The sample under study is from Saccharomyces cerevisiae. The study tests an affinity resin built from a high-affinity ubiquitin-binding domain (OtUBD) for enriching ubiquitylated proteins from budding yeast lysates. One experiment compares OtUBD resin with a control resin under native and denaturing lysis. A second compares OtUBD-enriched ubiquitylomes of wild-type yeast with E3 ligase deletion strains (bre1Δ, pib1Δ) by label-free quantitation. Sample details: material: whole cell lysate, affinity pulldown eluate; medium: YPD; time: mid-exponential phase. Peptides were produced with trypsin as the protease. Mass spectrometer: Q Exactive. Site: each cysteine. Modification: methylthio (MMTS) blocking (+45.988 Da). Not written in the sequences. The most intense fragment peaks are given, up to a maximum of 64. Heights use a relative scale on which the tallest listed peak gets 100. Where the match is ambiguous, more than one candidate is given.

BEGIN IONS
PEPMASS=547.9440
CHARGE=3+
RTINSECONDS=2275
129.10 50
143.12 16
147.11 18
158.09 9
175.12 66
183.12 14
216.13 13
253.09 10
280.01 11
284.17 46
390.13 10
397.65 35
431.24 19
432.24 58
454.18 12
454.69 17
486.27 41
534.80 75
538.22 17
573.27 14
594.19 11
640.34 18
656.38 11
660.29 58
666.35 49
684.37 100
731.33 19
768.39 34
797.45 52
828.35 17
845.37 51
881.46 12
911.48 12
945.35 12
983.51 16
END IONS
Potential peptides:
- IRSEPTLNASSSDHK (confidence 99%)
Modifications: none | Formula: C67H112N22O26 | Monoisotopic mass: 1640.8118 Da | Error: -1.0 ppm | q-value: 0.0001 | Organism: Saccharomyces cerevisiae | Neutral mass: 1640.810 Da
Labelled peaks:
y1-H2O: 129.10
y1: 147.11
int. DH: 253.09
y2: 284.17
b4: 486.27
y5: 573.27
y6: 660.29
b6-H2O: 666.35
b6: 684.37
y7: 731.33
b7: 797.45
y8-NH3: 828.35
y8: 845.37
b8: 911.48